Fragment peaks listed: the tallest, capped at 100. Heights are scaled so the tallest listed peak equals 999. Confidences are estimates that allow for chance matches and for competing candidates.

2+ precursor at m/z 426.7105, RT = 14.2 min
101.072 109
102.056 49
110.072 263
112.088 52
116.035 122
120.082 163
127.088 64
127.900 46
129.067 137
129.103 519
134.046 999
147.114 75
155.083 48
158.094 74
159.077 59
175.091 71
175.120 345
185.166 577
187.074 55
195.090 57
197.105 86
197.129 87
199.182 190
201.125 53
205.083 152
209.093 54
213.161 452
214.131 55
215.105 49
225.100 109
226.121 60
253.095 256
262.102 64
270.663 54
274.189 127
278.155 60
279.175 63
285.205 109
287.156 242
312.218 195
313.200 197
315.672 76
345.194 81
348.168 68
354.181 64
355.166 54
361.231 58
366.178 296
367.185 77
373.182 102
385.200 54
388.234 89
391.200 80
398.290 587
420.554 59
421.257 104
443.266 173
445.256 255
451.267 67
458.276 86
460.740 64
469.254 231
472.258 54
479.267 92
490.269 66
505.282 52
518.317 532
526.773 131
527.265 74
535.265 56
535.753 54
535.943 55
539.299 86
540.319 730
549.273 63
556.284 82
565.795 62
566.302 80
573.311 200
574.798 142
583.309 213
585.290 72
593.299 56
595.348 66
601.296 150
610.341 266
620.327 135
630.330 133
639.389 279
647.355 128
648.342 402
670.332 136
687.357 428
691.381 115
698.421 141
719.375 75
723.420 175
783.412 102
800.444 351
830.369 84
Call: KFDVTGAD, 98%
Modifications: none; Elemental formula: C37H57N9O14; Calculated monoisotopic mass: 851.4025 Da; Explained intensity: 19%; From protein: Adenylyl-sulfate reductase subunit beta (aprB, A0A4P6HNY9); Location: 145-152; Measured neutral mass: 851.406 Da; Specificity: one end was not made by the enzyme; Order not shown by the fragments: K1-D3
Labelled peaks: 134.046: y1, 205.083: y2, 262.102: y3, 391.200: b3, 490.269: b4, 648.342: b6, 719.375: b7, 116.035: y1-H2O, 187.074: y2-H2O, 472.258: b4-H2O, 573.311: b5-H2O, 287.156: b5-H2O++, 630.330: b6-H2O, 315.672: b6-H2O++, 691.381: a7, 120.082: immonium F

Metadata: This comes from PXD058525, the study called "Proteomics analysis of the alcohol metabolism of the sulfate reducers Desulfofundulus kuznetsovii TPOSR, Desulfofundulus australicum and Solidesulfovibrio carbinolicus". Conditions of this sample: material: cells; genotype: wild type; treatment: electron donor: ethanol; dose: 20 mM; medium: sulfate basal medium with cobalt and vitamin B12; time: mid-exponential phase. Protease used: trypsin. Instrument and fragmentation method: Orbitrap Exploris 480, HCD.